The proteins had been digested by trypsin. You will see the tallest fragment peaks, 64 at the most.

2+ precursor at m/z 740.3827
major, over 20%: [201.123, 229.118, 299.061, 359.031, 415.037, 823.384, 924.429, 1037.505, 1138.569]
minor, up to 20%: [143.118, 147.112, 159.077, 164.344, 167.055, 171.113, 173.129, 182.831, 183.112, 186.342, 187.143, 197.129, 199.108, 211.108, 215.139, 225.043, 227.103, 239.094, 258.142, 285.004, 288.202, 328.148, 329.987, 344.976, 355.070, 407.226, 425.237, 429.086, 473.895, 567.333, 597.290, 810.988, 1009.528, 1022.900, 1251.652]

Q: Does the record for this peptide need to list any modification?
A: No, none.

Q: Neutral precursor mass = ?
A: A neutral mass of 1478.751 Da follows from (m/z − 1.00728) × 2.

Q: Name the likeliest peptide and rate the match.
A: EVITLTPETFSDK [firm, 99%]

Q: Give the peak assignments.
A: y1+ = 147.11 | TP-CO internal = 171.11 | IT-CO internal = 187.14 | IT-H2O internal = 197.13 | TP internal = 199.11 | a2+ = 201.12 | b2-H2O+ = 211.11 | IT internal = 215.14 | PE internal = 227.10 | b2+ = 229.12 | TPE internal = 328.15 | b4-H2O+ = 425.24 | y5+ = 597.29 | y7+ = 823.38 | y8+ = 924.43 | y9+ = 1037.51 | y10+ = 1138.57 | y11+ = 1251.65